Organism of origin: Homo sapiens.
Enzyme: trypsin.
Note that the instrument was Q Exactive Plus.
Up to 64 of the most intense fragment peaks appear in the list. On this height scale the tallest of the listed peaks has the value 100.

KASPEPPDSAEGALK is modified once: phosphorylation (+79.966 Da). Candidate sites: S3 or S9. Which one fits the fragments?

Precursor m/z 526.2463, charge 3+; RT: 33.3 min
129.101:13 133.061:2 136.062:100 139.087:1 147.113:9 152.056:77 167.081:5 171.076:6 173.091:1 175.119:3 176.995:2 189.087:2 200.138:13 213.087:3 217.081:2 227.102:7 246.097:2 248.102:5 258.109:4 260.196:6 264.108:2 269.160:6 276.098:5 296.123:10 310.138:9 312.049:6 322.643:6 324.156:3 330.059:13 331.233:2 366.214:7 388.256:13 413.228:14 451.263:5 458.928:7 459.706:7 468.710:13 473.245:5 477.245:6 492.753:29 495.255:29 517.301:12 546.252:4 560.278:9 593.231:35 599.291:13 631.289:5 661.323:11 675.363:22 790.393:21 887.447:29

The modification lies on S3, hence KAS(ph)PEPPDSAEGALK. y10++ at 492.753, b5 at 593.231 and y9 at 887.447: consistent with S3, not with S9.

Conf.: 99%
Assigned peaks: 129.101 [y1-H2O] | 147.113 [y1] | 200.138 [b2] | 258.109 [int AEG] | 260.196 [y2] | 269.160 [b3-H3PO4] | 310.138 [int PPD] | 324.156 [int PEP] | 331.233 [y3] | 366.214 [b4-H3PO4] | 388.256 [y4] | 492.753 [y10++] | 495.255 [b5-H3PO4] | 517.301 [y5] | 546.252 [b11-H3PO4++] | 593.231 [b5] | 675.363 [y7] | 790.393 [y8] | 887.447 [y9]